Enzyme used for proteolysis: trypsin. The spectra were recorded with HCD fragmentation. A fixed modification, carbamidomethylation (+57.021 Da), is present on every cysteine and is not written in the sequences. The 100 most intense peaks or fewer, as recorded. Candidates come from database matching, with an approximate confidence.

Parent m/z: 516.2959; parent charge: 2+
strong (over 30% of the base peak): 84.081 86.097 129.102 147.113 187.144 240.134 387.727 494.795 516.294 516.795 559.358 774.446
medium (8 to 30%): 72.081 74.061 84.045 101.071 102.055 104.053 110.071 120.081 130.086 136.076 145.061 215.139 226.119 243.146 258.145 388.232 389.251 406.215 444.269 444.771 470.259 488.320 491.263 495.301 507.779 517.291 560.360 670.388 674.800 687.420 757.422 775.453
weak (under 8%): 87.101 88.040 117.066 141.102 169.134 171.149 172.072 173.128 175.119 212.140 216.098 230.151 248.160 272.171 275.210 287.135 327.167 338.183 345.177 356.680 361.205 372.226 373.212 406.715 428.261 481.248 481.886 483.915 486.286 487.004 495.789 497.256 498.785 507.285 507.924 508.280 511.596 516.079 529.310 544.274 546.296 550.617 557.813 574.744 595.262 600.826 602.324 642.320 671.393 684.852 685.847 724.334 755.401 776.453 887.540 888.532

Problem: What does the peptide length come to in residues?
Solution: 9 residues in total.

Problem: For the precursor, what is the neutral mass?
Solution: 1030.577 Da, obtained as 2 × (m/z − 1.00728).

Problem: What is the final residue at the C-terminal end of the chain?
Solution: The residue is lysine (K).

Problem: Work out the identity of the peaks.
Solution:
mz,ion
86.097,Imm-L/I
516.294,parent++
774.446,y7
84.081,Imm-K-NH3
129.102,y1-H2O
516.795,parent++ M+1
240.134,b2-H2O
147.113,y1
559.358,y5
387.727,y7++
775.453,y7 M+1
145.061,b1
517.291,parent++ M+2
130.086,y1-NH3
72.081,Imm-V
687.420,y6
444.269,y8++
74.061,Imm-T
258.145,b2
389.251,y3
488.320,y4
388.232,y7++ M+1
84.045,Imm-Q-NH3
101.071,Imm-Q
507.779,parent-NH3++
560.360,y5 M+1
243.146,internal NK
444.771,y8++ M+1
670.388,y6-NH3
757.422,y7-NH3
216.098,internal SQ
544.274,b5
345.177,b3
887.540,y8
327.167,b3-H2O
287.135,internal SQA
671.393,y6-NH3 M+1
275.210,y2
117.066,a1
230.151,a2
372.226,y3-NH3
776.453,y7 M+2
508.280,parent-NH3++ M+1
87.101,Imm-L/I M+1

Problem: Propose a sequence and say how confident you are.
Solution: (carb)-TISQAVNKK 0.99

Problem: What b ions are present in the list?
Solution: b1, b2, b3 and b5.

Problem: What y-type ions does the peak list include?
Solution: y1, y2, y3, y4, y5, y6, y7 and y8.